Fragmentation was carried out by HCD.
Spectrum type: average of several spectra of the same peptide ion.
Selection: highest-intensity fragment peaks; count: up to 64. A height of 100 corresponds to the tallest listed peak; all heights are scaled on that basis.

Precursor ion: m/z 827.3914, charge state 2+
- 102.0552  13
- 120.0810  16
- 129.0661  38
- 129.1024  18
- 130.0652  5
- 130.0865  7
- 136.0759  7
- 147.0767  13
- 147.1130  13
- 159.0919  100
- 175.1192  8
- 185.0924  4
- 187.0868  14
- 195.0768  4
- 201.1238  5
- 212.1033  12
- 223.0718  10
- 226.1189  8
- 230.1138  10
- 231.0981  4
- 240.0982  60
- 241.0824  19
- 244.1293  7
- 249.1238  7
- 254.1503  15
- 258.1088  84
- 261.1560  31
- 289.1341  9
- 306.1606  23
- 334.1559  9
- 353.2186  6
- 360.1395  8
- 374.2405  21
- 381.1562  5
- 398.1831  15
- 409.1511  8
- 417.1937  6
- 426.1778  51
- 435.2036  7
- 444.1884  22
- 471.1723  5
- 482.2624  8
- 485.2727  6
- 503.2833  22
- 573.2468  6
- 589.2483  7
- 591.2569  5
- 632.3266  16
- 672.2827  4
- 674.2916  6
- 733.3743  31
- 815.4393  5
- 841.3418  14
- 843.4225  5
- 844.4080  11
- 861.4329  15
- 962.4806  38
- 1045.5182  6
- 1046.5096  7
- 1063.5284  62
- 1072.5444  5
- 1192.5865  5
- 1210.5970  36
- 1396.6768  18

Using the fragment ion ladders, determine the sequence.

At charge 2+, a precursor m/z of 827.3914 gives a neutral mass of 1652.768 Da.

y fragments, read from the C-terminus, starting with one water and one proton (19.018):
y1 147.1130: +128.0952 = K
y2 261.1560: +114.0430 = N
y3 374.2405: +113.0845 = L/I
y4 503.2833: +129.0428 = E
y5 632.3266: +129.0433 = E
y6 733.3743: +101.0477 = T
y7 861.4329: +128.0586 = Q
y8 962.4806: +101.0477 = T
y9 1063.5284: +101.0478 = T
y10 1210.5970: +147.0686 = F
y11 1396.6768: +186.0798 = W
Gap from the last y ion to MH+: 257.10 = possibly A + W, or E + Q (order not shown)

From the N-terminus, the b series, with one proton (1.007) as its origin:
b2 258.1088: +257.1015 = possibly A + W, or E + Q (order not shown)
b3 444.1884: +186.0796 = W
b4 591.2569: +147.0685 = F

Result: [257.1015]WFTTQTEELNK, incomplete where a mass is shown. Mass does not tell L from I, so L stands for either.

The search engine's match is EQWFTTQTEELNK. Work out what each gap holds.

257.1015 Da is EQ, whose residues add up to 257.101.
Peptide mass: 1652.768 Da (calculated).

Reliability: firm, 99%
Fragment annotation: 159.0919 is imm W | 258.1088 is b2 | 1063.5284 is y9 | 240.0982 is b2-H2O | 426.1778 is b3-H2O | 962.4806 is y8 | 1210.5970 is y10 | 261.1560 is y2 | 733.3743 is y6 | 306.1606 is internal-WF-CO | 503.2833 is y4 | 444.1884 is b3 | 374.2405 is y3 | 241.0824 is b2-NH3 | 1396.6768 is y11 | 129.1024 is y1-H2O | 120.0810 is imm F | 632.3266 is y5 | 861.4329 is y7 | 102.0552 is a1 | 147.1130 is y1 | 844.4080 is y7-NH3 | 230.1138 is a2 | 334.1559 is internal-WF | 360.1395 is internal-TEE | 244.1293 is y2-NH3 | 435.2036 is internal-WFT | 130.0865 is y1-NH3 | 249.1238 is internal-FT | 1046.5096 is y9-NH3 | 1045.5182 is y9-H2O | 573.2468 is b4-H2O | 417.1937 is internal-WFT-H2O | 674.2916 is b5-H2O | 485.2727 is y4-H2O | 1192.5865 is y10-H2O | 843.4225 is y7-H2O | 591.2569 is b4 | 231.0981 is internal-TE